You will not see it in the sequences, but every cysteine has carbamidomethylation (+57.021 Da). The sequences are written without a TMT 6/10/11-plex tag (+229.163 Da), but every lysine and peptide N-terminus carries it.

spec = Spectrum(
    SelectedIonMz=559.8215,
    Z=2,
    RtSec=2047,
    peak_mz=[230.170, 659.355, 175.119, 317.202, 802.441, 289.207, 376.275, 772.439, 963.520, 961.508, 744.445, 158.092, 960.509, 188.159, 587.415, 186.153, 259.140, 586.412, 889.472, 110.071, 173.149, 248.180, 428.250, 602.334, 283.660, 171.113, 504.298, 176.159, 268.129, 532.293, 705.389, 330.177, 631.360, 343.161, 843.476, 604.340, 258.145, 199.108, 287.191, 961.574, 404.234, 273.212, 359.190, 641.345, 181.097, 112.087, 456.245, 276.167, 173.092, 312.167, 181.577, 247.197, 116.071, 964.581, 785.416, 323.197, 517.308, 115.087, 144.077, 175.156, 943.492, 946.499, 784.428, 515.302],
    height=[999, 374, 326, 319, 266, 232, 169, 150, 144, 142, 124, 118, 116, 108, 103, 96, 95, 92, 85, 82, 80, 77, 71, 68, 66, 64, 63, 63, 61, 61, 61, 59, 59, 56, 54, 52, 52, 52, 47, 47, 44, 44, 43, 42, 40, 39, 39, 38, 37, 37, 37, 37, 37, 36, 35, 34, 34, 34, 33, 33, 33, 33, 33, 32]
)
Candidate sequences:
* SPTSGLATR | high
Modifications: only the fixed ones
Calculated mass: 1117.6294 Da
Bonds covered: 8 of 8
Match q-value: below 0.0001
Protein match: Stxbp5l protein (Stxbp5l, B7ZN50)
Position in protein: 721-729
Precursor neutral mass: 1117.628 Da
Order not fixed by the main ion series: none
Fragment ions: 175.12 y1 | 276.17 y2 | 517.31 y5 | 604.34 y6 | 705.39 y7 | 802.44 y8 | 317.20 b1 | 515.30 b3 | 602.33 b4 | 659.36 b5 | 772.44 b6 | 843.48 b7 | 158.09 y1-17 | 259.14 y2-17 | 330.18 y3-17 | 784.43 y8-18 | 785.42 y8-17 | 641.35 b5-18 | 289.21 a1 | 631.36 a5 | 744.45 a6 | 258.15 internal SGL | 343.16 internal PTSG | 359.19 internal TSGL | 456.25 internal PTSGL | 112.09 Imm-R-17 | 230.17 intact tag

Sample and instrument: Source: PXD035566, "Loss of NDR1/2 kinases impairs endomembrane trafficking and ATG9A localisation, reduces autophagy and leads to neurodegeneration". This sample is of Mus musculus origin. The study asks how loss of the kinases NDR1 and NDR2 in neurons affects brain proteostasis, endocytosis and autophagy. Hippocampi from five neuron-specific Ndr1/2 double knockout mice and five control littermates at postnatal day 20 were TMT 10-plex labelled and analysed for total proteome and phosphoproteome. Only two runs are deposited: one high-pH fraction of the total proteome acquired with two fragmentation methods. Recorded for this sample: strain: C57BL/6J background; material: hippocampus; time: postnatal day 20; extract: total proteome (phospho-enrichment flow-through), high-pH reversed-phase fraction; tmt mix: 5 control and 5 Ndr1/2 double knockout hippocampi; fraction: high-pH fraction 4. Cleaved with trypsin. Setup: Orbitrap Eclipse, HCD.